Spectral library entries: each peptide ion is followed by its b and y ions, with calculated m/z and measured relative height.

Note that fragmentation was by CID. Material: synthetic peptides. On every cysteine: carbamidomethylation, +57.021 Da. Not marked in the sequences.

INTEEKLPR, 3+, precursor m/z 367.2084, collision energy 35
Mz=493.77; RelativeIntensity=999; annotation=y8++
Mz=436.75; RelativeIntensity=350; annotation=y7++
Mz=321.70; RelativeIntensity=140; annotation=y5++
Mz=228.13; RelativeIntensity=60; annotation=b2
Mz=272.17; RelativeIntensity=40; annotation=y2
Mz=385.26; RelativeIntensity=20; annotation=y3
Mz=458.22; RelativeIntensity=20; annotation=b4
Mz=386.22; RelativeIntensity=10; annotation=y6++

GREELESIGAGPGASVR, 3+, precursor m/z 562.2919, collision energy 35
Mz=550.27; RelativeIntensity=999; annotation=b11++
Mz=586.33; RelativeIntensity=709; annotation=y6
Mz=521.76; RelativeIntensity=659; annotation=b10++
Mz=643.35; RelativeIntensity=549; annotation=y7
Mz=771.41; RelativeIntensity=400; annotation=y9
Mz=293.67; RelativeIntensity=310; annotation=y6++
Mz=457.73; RelativeIntensity=250; annotation=b8++
Mz=486.24; RelativeIntensity=240; annotation=b9++
Mz=386.21; RelativeIntensity=200; annotation=y9++
Mz=714.39; RelativeIntensity=190; annotation=y8
Mz=322.18; RelativeIntensity=160; annotation=y7++
Mz=662.83; RelativeIntensity=130; annotation=b14++
Mz=914.46; RelativeIntensity=110; annotation=b8
Mz=1099.54; RelativeIntensity=100; annotation=b11
Mz=361.22; RelativeIntensity=90; annotation=y3
Mz=489.28; RelativeIntensity=80; annotation=y5
Mz=432.26; RelativeIntensity=60; annotation=y4
Mz=706.34; RelativeIntensity=60; annotation=b15++
Mz=1042.52; RelativeIntensity=60; annotation=b10
Mz=357.67; RelativeIntensity=50; annotation=b6++
Mz=442.75; RelativeIntensity=50; annotation=y10++
Mz=801.37; RelativeIntensity=50; annotation=b7
Mz=1100.57; RelativeIntensity=50; annotation=y12
Mz=472.22; RelativeIntensity=40; annotation=b4
Mz=627.31; RelativeIntensity=40; annotation=b13++
Mz=755.88; RelativeIntensity=40; annotation=b16++
Mz=598.80; RelativeIntensity=30; annotation=b12++
Mz=971.48; RelativeIntensity=30; annotation=b9
Mz=274.19; RelativeIntensity=20; annotation=y2
Mz=585.30; RelativeIntensity=20; annotation=b5

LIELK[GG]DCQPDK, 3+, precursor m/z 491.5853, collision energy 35
Mz=623.79; RelativeIntensity=999; annotation=y9++
Mz=680.33; RelativeIntensity=180; annotation=y10++
Mz=227.18; RelativeIntensity=140; annotation=b2
Mz=559.27; RelativeIntensity=100; annotation=y8++
Mz=359.19; RelativeIntensity=70; annotation=y3
Mz=356.22; RelativeIntensity=60; annotation=b3
Mz=502.73; RelativeIntensity=50; annotation=y7++
Mz=469.30; RelativeIntensity=40; annotation=b4
Mz=647.28; RelativeIntensity=40; annotation=y5
Mz=663.82; RelativeIntensity=40; annotation=b10++
Mz=762.31; RelativeIntensity=40; annotation=y6
Mz=324.14; RelativeIntensity=30; annotation=y5++
Mz=557.78; RelativeIntensity=30; annotation=b8++
Mz=381.66; RelativeIntensity=20; annotation=y6++
Mz=413.74; RelativeIntensity=20; annotation=b6++
Mz=606.31; RelativeIntensity=20; annotation=b9++

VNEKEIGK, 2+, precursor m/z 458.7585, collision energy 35
Mz=409.22; RelativeIntensity=999; annotation=y7++
Mz=446.26; RelativeIntensity=917; annotation=y4
Mz=703.40; RelativeIntensity=599; annotation=y6
Mz=317.22; RelativeIntensity=423; annotation=y3
Mz=600.30; RelativeIntensity=341; annotation=b5
Mz=574.36; RelativeIntensity=306; annotation=y5
Mz=713.38; RelativeIntensity=212; annotation=b6
Mz=214.12; RelativeIntensity=188; annotation=b2
Mz=770.40; RelativeIntensity=141; annotation=b7
Mz=204.13; RelativeIntensity=118; annotation=y2
Mz=343.16; RelativeIntensity=118; annotation=b3
Mz=817.44; RelativeIntensity=106; annotation=y7
Mz=147.11; RelativeIntensity=82; annotation=y1
Mz=357.20; RelativeIntensity=82; annotation=b6++
Mz=471.26; RelativeIntensity=59; annotation=b4
Mz=385.71; RelativeIntensity=47; annotation=b7++
Mz=352.20; RelativeIntensity=35; annotation=y6++
Mz=287.68; RelativeIntensity=24; annotation=y5++

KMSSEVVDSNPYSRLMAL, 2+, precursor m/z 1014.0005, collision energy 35
Mz=948.45; RelativeIntensity=999; annotation=b17++
Mz=912.93; RelativeIntensity=739; annotation=b16++
Mz=1151.59; RelativeIntensity=639; annotation=y10
Mz=950.51; RelativeIntensity=420; annotation=y8
Mz=876.41; RelativeIntensity=410; annotation=b8
Mz=1266.61; RelativeIntensity=300; annotation=y11
Mz=1365.68; RelativeIntensity=240; annotation=y12
Mz=949.95; RelativeIntensity=200; annotation=y17++
Mz=847.41; RelativeIntensity=170; annotation=b15++
Mz=1064.56; RelativeIntensity=160; annotation=y9
Mz=761.39; RelativeIntensity=140; annotation=b7
Mz=1464.75; RelativeIntensity=120; annotation=y13
Mz=1077.49; RelativeIntensity=110; annotation=b10
Mz=662.32; RelativeIntensity=90; annotation=b6
Mz=884.43; RelativeIntensity=90; annotation=y16++
Mz=690.40; RelativeIntensity=80; annotation=y6
Mz=1767.86; RelativeIntensity=80; annotation=y16
Mz=790.87; RelativeIntensity=70; annotation=b14++
Mz=963.45; RelativeIntensity=70; annotation=b9
Mz=853.46; RelativeIntensity=60; annotation=y7
Mz=603.36; RelativeIntensity=50; annotation=y5
Mz=840.92; RelativeIntensity=50; annotation=y15++
Mz=563.25; RelativeIntensity=40; annotation=b5
Mz=633.81; RelativeIntensity=40; annotation=y11++
Mz=1337.60; RelativeIntensity=40; annotation=b12
Mz=1593.79; RelativeIntensity=40; annotation=y14
Mz=797.40; RelativeIntensity=30; annotation=y14++
Mz=1898.90; RelativeIntensity=30; annotation=y17
Mz=347.17; RelativeIntensity=20; annotation=b3
Mz=539.25; RelativeIntensity=20; annotation=b10++
Mz=669.31; RelativeIntensity=20; annotation=b12++
Mz=683.35; RelativeIntensity=20; annotation=y12++
Mz=1174.54; RelativeIntensity=20; annotation=b11
Mz=1424.64; RelativeIntensity=20; annotation=b13
Mz=1680.83; RelativeIntensity=20; annotation=y15
Mz=434.21; RelativeIntensity=10; annotation=b4
Mz=576.30; RelativeIntensity=10; annotation=y10++
Mz=587.77; RelativeIntensity=10; annotation=b11++
Mz=712.82; RelativeIntensity=10; annotation=b13++
Mz=1580.74; RelativeIntensity=10; annotation=b14

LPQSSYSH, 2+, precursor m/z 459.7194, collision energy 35
Mz=403.18; RelativeIntensity=999; annotation=y7++
Mz=580.24; RelativeIntensity=160; annotation=y5
Mz=708.29; RelativeIntensity=120; annotation=y6
Mz=211.14; RelativeIntensity=50; annotation=b2
Mz=354.65; RelativeIntensity=50; annotation=y6++
Mz=156.08; RelativeIntensity=40; annotation=y1
Mz=406.17; RelativeIntensity=40; annotation=y3
Mz=493.20; RelativeIntensity=40; annotation=y4
Mz=805.35; RelativeIntensity=40; annotation=y7
Mz=243.11; RelativeIntensity=30; annotation=y2
Mz=339.20; RelativeIntensity=20; annotation=b3
Mz=426.23; RelativeIntensity=20; annotation=b4
Mz=763.36; RelativeIntensity=20; annotation=b7

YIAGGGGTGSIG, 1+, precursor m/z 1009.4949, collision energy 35
Mz=934.46; RelativeIntensity=999; annotation=b11
Mz=733.35; RelativeIntensity=403; annotation=y10
Mz=662.31; RelativeIntensity=245; annotation=y9
Mz=821.38; RelativeIntensity=228; annotation=b10
Mz=677.33; RelativeIntensity=140; annotation=b8
Mz=548.27; RelativeIntensity=88; annotation=y7
Mz=605.29; RelativeIntensity=70; annotation=y8
Mz=734.35; RelativeIntensity=70; annotation=b9
Mz=576.28; RelativeIntensity=53; annotation=b7
Mz=491.25; RelativeIntensity=35; annotation=y6

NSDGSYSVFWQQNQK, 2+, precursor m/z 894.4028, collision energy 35
Mz=978.48; RelativeIntensity=999; annotation=y7
Mz=831.41; RelativeIntensity=619; annotation=y6
Mz=1164.58; RelativeIntensity=420; annotation=y9
Mz=645.33; RelativeIntensity=310; annotation=y5
Mz=1077.55; RelativeIntensity=210; annotation=y8
Mz=793.87; RelativeIntensity=160; annotation=y13++
Mz=1327.64; RelativeIntensity=160; annotation=y10
Mz=517.27; RelativeIntensity=130; annotation=y4
Mz=810.33; RelativeIntensity=120; annotation=b8
Mz=957.39; RelativeIntensity=110; annotation=b9
Mz=1271.53; RelativeIntensity=110; annotation=b11
Mz=1399.59; RelativeIntensity=110; annotation=b12
Mz=1143.47; RelativeIntensity=90; annotation=b10
Mz=389.21; RelativeIntensity=80; annotation=y3
Mz=1471.70; RelativeIntensity=70; annotation=y12
Mz=837.38; RelativeIntensity=60; annotation=y14++
Mz=1414.68; RelativeIntensity=50; annotation=y11
Mz=1641.69; RelativeIntensity=50; annotation=b14
Mz=624.23; RelativeIntensity=40; annotation=b6
Mz=1513.63; RelativeIntensity=40; annotation=b13
Mz=711.26; RelativeIntensity=30; annotation=b7
Mz=736.35; RelativeIntensity=20; annotation=y12++
Mz=1586.72; RelativeIntensity=20; annotation=y13
Mz=374.13; RelativeIntensity=10; annotation=b4
Mz=461.16; RelativeIntensity=10; annotation=b5
Mz=664.33; RelativeIntensity=10; annotation=y10++

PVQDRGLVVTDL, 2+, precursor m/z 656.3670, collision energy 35
Mz=590.82; RelativeIntensity=999; annotation=b11++
Mz=964.56; RelativeIntensity=999; annotation=b9
Mz=865.49; RelativeIntensity=869; annotation=b8
Mz=533.31; RelativeIntensity=480; annotation=b10++
Mz=482.78; RelativeIntensity=390; annotation=b9++
Mz=766.42; RelativeIntensity=370; annotation=b7
Mz=348.18; RelativeIntensity=230; annotation=y3
Mz=433.25; RelativeIntensity=210; annotation=b8++
Mz=447.24; RelativeIntensity=200; annotation=y4
Mz=607.84; RelativeIntensity=140; annotation=y11++
Mz=247.13; RelativeIntensity=120; annotation=y2
Mz=546.31; RelativeIntensity=110; annotation=y5
Mz=1065.61; RelativeIntensity=110; annotation=b10
Mz=1115.61; RelativeIntensity=110; annotation=y10
Mz=596.32; RelativeIntensity=100; annotation=b5
Mz=872.52; RelativeIntensity=80; annotation=y8
Mz=440.21; RelativeIntensity=70; annotation=b4
Mz=987.55; RelativeIntensity=60; annotation=y9
Mz=325.19; RelativeIntensity=50; annotation=b3
Mz=558.31; RelativeIntensity=50; annotation=y10++
Mz=383.71; RelativeIntensity=40; annotation=b7++
Mz=716.42; RelativeIntensity=40; annotation=y7
Mz=1180.63; RelativeIntensity=20; annotation=b11
Mz=197.13; RelativeIntensity=10; annotation=b2
Mz=436.76; RelativeIntensity=10; annotation=y8++
Mz=1214.67; RelativeIntensity=10; annotation=y11

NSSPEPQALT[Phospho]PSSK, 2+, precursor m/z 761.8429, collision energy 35
Mz=617.79; RelativeIntensity=999; annotation=y11++
Mz=661.31; RelativeIntensity=939; annotation=y12++
Mz=1008.48; RelativeIntensity=789; annotation=y9
Mz=1234.57; RelativeIntensity=769; annotation=y11
Mz=712.33; RelativeIntensity=430; annotation=y6
Mz=599.24; RelativeIntensity=400; annotation=y5
Mz=418.23; RelativeIntensity=390; annotation=y4
Mz=504.74; RelativeIntensity=250; annotation=y9++
Mz=704.82; RelativeIntensity=220; annotation=y13++
Mz=924.44; RelativeIntensity=220; annotation=b9
Mz=515.21; RelativeIntensity=140; annotation=b5
Mz=783.36; RelativeIntensity=140; annotation=y7
Mz=612.26; RelativeIntensity=130; annotation=b6
Mz=740.32; RelativeIntensity=110; annotation=b7
Mz=569.26; RelativeIntensity=90; annotation=y10++
Mz=321.18; RelativeIntensity=70; annotation=y3
Mz=1321.60; RelativeIntensity=70; annotation=y12
Mz=289.11; RelativeIntensity=50; annotation=b3
Mz=234.14; RelativeIntensity=40; annotation=y2
Mz=811.36; RelativeIntensity=40; annotation=b8
Mz=1137.52; RelativeIntensity=40; annotation=y10
Mz=456.22; RelativeIntensity=30; annotation=y8++
Mz=911.42; RelativeIntensity=30; annotation=y8
Mz=386.17; RelativeIntensity=20; annotation=b4
Mz=1105.46; RelativeIntensity=10; annotation=b10
Mz=1376.57; RelativeIntensity=10; annotation=b13